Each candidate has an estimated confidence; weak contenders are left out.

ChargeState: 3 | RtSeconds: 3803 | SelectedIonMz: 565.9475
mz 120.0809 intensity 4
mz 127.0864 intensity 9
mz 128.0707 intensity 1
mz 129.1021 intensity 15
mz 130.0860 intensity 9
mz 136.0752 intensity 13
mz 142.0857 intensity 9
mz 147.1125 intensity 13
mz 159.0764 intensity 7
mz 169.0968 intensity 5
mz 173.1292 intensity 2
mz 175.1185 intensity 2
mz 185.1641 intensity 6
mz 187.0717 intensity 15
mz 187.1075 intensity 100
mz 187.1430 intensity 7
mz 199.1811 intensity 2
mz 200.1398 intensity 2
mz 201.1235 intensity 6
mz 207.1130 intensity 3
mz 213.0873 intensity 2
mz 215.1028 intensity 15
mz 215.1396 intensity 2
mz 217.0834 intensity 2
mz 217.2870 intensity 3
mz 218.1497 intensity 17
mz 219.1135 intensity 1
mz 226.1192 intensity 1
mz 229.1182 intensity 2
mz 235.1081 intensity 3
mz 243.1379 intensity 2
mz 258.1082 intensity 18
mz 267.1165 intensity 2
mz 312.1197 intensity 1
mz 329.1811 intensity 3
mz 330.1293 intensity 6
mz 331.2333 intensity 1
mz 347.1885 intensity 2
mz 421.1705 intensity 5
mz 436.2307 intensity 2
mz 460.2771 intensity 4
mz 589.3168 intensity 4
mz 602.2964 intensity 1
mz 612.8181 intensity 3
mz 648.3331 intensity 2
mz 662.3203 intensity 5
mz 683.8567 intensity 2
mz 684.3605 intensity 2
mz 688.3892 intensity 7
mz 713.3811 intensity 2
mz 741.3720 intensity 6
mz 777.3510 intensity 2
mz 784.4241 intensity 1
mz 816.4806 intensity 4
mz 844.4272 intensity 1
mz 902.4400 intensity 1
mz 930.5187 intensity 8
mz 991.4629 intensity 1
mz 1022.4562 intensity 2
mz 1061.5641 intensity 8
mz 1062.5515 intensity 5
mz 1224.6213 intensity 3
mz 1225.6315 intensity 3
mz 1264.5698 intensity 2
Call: DVDAAYMNKVELEAK (99%)
Modifications: none
Elemental formula: C73H118N18O26S
Calculated monoisotopic mass: 1694.8185 Da
Precursor error: +1.3 ppm
Explained intensity: 77%
Bonds covered: 13 of 14
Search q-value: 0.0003
Neutral mass: 1694.821 Da
Fragment assignments: 147.11 [y1] | 218.15 [y2] | 347.19 [y3] | 460.28 [y4] | 589.32 [y5] | 688.39 [y6] | 816.48 [y7] | 930.52 [y8] | 1061.56 [y9] | 1224.62 [y10] | 612.82 [y10++] | 648.33 [y11++] | 683.86 [y12++] | 741.37 [y13++] | 215.10 [b2] | 330.13 [b3] | 129.10 [y1-H2O] | 130.09 [y1-NH3] | 200.14 [y2-H2O] | 201.12 [y2-NH3] | 329.18 [y3-H2O] | 312.12 [b3-H2O] | 187.11 [a2] | 159.08 [DA-CO internal] | 187.07 [DA internal] | 207.11 [AY-CO internal] | 229.12 [VE internal] | 235.11 [AY internal] | 258.11 [DAA internal] | 421.17 [DAAY internal] | 136.08 [Imm-Y] | 684.36 [y12++ isotope] | 1225.63 [y10 isotope]

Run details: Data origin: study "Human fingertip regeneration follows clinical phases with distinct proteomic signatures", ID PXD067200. Biological source: Homo sapiens. Sample details: material: wound fluid; clinical group: fingertip amputation wound; treatment: silicone finger cap. Enzymatic digestion was performed using trypsin. Which instrument? Q Exactive HF.